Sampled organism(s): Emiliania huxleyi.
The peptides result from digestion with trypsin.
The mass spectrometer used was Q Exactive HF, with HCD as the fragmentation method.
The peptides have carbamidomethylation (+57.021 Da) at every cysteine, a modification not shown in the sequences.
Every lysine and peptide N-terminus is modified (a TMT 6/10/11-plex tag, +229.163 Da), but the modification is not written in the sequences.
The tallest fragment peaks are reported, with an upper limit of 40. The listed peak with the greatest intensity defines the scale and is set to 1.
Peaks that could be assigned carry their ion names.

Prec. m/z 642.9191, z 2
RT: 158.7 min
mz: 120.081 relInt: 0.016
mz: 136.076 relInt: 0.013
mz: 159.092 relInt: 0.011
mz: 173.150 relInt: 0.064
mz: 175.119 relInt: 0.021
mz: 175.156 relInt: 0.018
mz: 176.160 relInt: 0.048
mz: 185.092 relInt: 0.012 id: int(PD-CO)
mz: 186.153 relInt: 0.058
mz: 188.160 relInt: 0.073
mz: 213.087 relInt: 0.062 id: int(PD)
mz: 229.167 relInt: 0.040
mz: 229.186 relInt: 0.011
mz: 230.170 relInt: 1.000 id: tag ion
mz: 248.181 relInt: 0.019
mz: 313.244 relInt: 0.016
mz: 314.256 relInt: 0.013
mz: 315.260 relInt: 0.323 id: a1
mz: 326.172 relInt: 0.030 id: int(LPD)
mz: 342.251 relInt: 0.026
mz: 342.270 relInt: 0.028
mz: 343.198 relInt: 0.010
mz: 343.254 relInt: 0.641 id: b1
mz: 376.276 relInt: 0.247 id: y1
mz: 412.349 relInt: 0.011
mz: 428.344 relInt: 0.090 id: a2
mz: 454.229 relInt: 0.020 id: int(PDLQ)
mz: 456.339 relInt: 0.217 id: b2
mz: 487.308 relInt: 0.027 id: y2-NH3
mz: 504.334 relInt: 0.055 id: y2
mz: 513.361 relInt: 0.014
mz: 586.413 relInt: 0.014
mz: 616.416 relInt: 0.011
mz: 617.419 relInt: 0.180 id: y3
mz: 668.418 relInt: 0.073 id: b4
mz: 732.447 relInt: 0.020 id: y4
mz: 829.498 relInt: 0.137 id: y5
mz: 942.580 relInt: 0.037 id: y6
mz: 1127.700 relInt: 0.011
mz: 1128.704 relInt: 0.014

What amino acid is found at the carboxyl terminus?
Lysine (K).

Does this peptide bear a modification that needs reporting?
No modification to report.

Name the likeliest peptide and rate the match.
LLPDLQK, almost certain

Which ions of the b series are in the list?
b1, b2 and b4.

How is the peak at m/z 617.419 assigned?
m/z 617.419, ion y3, the last 3 residues (LQK), charge 1+.

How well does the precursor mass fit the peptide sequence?
The theoretical m/z is 642.9182, which gives an error of +1.4 ppm.